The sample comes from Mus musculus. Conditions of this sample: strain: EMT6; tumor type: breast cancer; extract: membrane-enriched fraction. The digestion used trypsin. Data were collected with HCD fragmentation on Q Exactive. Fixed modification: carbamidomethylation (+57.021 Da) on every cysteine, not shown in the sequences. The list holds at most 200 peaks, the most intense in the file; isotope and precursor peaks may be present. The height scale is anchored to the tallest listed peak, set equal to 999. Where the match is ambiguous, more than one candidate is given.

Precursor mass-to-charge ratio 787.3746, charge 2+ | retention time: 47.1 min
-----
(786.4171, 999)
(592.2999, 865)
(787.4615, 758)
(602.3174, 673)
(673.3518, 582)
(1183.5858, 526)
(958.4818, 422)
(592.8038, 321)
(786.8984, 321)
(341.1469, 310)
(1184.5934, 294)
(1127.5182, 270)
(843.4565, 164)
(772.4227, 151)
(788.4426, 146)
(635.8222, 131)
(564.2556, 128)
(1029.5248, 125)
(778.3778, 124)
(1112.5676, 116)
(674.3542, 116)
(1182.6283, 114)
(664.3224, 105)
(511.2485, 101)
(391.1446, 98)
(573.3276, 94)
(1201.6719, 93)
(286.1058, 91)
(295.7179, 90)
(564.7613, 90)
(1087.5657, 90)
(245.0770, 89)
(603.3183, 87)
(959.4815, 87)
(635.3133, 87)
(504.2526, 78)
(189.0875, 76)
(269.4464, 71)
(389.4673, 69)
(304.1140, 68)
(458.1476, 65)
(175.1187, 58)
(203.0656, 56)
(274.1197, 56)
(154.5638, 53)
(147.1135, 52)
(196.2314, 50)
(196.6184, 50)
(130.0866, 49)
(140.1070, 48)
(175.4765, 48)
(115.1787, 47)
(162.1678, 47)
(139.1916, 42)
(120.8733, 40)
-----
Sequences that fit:
#1 STDSPGADAVAPESAAK - 99%
Modified residues: none | Calculated mass: 1572.7267 Da | Precursor mass error: +5.0 ppm | Backbone bonds with an ion: 10 of 16 | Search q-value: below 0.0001 | Protein match: Crystallin beta-gamma domain containing 1 (Crybg1, A0A0G2JG52) | Location: 393-409
Assigned peaks:
147.11,y1 +K
602.32,y6
673.35,y7 +A
772.42,y8 +V
843.46,y9 +A
958.48,y10 +D
1029.52,y11 +A
1183.59,y13 +PG
592.30,y13(2+)
635.82,y14(2+) +S
189.09,b2 +ST
304.11,b3 +D
391.14,b4 +S
130.09,y1-NH3
286.11,b3-H2O
778.38,parent-H2O(2+)
203.07,int(DS)
341.15,int(PGAD)
511.25,int(PGADAV)
592.80,y13(2+)+i
603.32,y6+i
674.35,y7+i
959.48,y10+i
1184.59,y13+i